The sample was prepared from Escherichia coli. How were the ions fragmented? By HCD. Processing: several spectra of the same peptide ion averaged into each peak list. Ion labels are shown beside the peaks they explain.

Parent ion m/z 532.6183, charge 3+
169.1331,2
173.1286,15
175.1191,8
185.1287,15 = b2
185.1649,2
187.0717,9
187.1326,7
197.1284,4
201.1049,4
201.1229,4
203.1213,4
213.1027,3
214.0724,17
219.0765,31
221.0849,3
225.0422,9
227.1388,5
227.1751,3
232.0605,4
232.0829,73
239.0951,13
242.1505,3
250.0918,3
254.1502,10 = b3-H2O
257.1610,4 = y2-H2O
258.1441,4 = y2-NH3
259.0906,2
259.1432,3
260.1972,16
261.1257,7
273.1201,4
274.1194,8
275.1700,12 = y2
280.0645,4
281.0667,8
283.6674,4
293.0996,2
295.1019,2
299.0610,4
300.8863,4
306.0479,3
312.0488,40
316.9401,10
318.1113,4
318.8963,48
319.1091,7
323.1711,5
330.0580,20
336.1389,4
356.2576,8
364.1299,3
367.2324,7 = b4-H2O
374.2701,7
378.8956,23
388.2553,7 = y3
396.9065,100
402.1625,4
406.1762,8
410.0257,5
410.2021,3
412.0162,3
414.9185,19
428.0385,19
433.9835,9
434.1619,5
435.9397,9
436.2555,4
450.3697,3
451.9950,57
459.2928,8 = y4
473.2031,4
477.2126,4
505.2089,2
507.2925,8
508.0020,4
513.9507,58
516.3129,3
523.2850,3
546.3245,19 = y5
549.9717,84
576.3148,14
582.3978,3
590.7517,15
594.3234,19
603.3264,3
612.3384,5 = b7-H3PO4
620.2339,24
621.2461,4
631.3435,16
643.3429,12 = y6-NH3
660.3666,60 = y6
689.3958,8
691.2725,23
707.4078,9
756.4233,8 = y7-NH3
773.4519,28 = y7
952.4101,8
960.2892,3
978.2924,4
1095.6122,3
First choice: LASLSS(ph)ALLNSALQK (65%); else LASLS(ph)SALLNSALQK (20%); else LAS(ph)LSSALLNSALQK (10%)
Positional isomers that this scan does not fully resolve.
Protein: Bifunctional protein PutA (putA, P09546)
Protein positions: 630-644